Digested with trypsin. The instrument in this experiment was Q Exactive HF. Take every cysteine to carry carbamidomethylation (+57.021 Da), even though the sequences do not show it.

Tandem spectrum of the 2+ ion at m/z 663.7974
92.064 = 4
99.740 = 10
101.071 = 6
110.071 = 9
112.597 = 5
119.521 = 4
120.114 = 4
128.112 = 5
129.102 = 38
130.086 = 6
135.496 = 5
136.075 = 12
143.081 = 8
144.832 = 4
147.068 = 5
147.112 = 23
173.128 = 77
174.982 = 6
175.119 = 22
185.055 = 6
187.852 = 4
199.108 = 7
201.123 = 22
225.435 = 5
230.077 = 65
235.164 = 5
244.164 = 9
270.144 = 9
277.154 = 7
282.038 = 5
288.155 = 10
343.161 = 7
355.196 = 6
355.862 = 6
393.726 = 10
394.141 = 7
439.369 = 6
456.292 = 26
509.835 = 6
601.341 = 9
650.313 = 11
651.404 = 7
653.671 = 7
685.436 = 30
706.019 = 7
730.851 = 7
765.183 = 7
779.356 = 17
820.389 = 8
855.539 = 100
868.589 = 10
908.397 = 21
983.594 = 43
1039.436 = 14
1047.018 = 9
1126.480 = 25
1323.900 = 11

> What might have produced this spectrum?
SLSMEEYDQPK (0.99)

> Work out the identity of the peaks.
a(2) (173.128); y(1)-H2O (129.102); y(9) (1126.480); y(1) (147.112); b(2) (201.123); y(7) (908.397); y(6) (779.356); y(8) (1039.436); Y immonium (136.075); y(5) (650.313); b(3) (288.155); y(2) (244.164); b(3)-H2O (270.144); y(1)-NH3 (130.086); y(3)-NH3 (355.196); Q immonium (101.071)

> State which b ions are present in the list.
b2 and b3.

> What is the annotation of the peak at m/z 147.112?
Peak at m/z 147.112, assigned y(1): the last residue (K), charge 1+.